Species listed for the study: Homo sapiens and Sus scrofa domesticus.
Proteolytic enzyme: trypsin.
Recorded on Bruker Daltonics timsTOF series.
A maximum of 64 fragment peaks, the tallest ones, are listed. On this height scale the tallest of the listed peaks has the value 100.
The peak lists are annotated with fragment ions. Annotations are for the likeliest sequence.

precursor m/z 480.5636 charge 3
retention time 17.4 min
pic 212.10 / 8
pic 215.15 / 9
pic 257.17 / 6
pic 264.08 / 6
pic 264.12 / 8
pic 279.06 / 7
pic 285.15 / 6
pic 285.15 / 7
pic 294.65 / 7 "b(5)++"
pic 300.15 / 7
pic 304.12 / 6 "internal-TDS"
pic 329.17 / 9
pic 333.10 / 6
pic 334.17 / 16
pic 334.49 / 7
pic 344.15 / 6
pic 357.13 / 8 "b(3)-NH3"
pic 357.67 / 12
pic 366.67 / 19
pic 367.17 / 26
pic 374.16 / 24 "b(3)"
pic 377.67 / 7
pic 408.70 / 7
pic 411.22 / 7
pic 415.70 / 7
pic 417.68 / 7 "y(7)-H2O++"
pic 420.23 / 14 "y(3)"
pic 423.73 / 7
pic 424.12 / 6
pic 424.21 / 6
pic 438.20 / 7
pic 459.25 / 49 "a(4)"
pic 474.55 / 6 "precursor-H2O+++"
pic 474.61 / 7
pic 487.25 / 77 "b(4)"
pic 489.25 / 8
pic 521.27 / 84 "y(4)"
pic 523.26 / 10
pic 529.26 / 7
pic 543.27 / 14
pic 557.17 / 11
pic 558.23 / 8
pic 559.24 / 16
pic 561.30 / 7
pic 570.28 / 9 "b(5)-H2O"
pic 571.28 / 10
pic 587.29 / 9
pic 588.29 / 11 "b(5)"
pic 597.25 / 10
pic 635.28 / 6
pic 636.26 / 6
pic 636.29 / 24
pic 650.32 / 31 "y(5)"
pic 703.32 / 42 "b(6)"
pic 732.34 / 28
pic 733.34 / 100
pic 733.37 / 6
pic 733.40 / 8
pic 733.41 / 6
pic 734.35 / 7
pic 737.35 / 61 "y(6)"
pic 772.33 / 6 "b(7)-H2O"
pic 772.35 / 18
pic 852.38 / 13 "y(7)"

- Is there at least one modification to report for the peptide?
  Affirmative: carbamidomethylation on C2 and carbamidomethylation on C10.

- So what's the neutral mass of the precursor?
  The neutral mass is 1438.669 Da, from (m/z − 1.00728) × 3.

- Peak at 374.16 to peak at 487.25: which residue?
  The interval measures 113.09 and matches leucine or isoleucine (L/I), residue mass 113.08.

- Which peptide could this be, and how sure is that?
  RC(cam)GLTDSETC(cam)LK (prob. 99%)

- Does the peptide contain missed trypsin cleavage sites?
  The count is 1, after R1.

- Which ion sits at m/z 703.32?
  m/z 703.32 is labelled b(6), which refers to the first 6 residues (RCGLTD), charge 1+.

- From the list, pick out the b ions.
  b3, b4, b5 and b6.

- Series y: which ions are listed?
  y3, y4, y5, y6 and y7.